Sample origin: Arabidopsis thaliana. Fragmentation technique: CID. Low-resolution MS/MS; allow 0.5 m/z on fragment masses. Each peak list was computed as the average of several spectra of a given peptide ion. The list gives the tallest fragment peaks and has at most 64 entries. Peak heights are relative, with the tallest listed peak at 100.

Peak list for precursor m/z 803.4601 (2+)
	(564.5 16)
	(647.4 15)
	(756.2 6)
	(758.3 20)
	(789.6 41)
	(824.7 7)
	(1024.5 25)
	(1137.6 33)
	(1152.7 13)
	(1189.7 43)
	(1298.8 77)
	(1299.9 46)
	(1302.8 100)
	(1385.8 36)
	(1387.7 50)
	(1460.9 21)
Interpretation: [+304.2054]-LC[+57.0215]SFETLK[+304.2054] [tentative]
Annotation:
m/z 564.5: y2
m/z 647.4: b3-H2O
m/z 1024.5: b6-H2O
m/z 1137.6: b7-H2O